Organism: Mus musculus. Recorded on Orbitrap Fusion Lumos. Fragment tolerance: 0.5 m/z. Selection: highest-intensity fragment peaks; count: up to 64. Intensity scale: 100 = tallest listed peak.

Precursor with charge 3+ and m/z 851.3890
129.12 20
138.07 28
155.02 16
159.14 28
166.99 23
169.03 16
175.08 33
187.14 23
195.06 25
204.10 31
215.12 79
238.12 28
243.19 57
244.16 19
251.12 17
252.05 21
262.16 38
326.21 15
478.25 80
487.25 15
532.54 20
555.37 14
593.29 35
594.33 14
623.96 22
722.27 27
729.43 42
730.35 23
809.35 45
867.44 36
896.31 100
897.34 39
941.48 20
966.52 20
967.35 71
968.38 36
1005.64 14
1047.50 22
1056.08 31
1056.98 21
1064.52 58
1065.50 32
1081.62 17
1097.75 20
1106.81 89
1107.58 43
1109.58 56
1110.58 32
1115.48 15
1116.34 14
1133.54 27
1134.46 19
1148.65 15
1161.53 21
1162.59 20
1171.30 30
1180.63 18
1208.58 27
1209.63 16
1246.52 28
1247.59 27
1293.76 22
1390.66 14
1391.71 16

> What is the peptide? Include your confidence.
LETTQRPGPEVLS(+79.97)PASSEDSESR (high)

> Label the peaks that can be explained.
y1 175.08
a2 215.12
b2 243.19
y2 262.16
b3-H2O 326.21
y4 478.25
b10++ or b5-H2O 555.37
y5 593.29
y5 iso1 594.33
y12-H3PO4++ 623.96
y6 722.27
b6 729.43
b6 iso1 730.35
y7 809.35
b17-H3PO4++ 867.44
y8 896.31
y8 iso1 897.34
y18-H3PO4++ 941.48
y9 967.35
y9 iso1 968.38
y19-H3PO4++ 1005.64
y10-NH3 1047.50
y20-H3PO4++ 1056.08
y10 1064.52
y10 iso1 1065.50
b20++ or a10 1081.62
y21-H3PO4++ 1106.81
b10 1109.58
b10 iso1 1110.58
y11-H3PO4 1133.54
y11-H3PO4 iso1 1134.46
y22-H3PO4++ 1171.30
b22-H2O++ or a11 1180.63
b11 1208.58
b11 iso1 1209.63
y12-H3PO4 1246.52
y12-H3PO4 iso1 1247.59
b13-H3PO4 1390.66

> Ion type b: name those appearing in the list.
b2, b6, b10 and b11.

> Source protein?
Kinesin-like protein KIF1A (Kif1a, P33173), residues 1406 to 1428.

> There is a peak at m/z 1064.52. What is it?
The annotation at m/z 1064.52 is y10, which stands for the last 10 residues (PASSEDSESR), charge 1+.

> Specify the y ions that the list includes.
y1, y2, y4, y5, y6, y7, y8, y9 and y10.